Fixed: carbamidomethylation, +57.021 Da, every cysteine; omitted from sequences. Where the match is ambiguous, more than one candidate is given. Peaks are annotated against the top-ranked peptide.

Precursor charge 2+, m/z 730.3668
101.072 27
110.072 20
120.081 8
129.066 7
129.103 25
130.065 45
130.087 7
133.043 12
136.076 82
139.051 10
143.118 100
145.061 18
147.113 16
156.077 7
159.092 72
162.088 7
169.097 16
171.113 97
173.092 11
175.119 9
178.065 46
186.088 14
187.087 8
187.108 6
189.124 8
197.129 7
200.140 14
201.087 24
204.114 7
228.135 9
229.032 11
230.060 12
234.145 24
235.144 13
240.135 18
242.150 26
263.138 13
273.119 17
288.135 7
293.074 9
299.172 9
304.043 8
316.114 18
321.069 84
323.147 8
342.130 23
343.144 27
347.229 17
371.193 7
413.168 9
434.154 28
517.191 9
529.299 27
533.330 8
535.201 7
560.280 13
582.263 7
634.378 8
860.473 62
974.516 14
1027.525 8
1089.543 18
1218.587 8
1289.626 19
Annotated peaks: {"y1+": 147.113, "y2+": 234.145, "y3+": 347.229, "y5+": 533.330, "y6+": 634.378, "y8+": 860.473, "y9+": 974.516, "y10+": 1089.543, "y11+": 1218.587, "y12+": 1289.626, "b2+": 171.113, "b3+": 242.150, "b4+": 371.193, "y1-H2O+": 129.103, "y1-NH3+": 130.087, "a2+": 143.118, "int(AED)": 316.114}
Matches: {"AVAEDNPETSVLSK": 0.99}
Elemental formula: C61H102N16O25
Share of listed intensity explained: 36%
Bonds covered: 10 of 13
Taxon: Mus musculus
Residues the ladder does not order: A1-V2, P7-E8, S10-V11

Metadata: The biological material was derived from Mus musculus. Enzyme: trypsin. The mass spectrometer used for acquisition was Q Exactive HF. Fragment peaks have been charge-reduced to 1+ wherever their charge could be determined.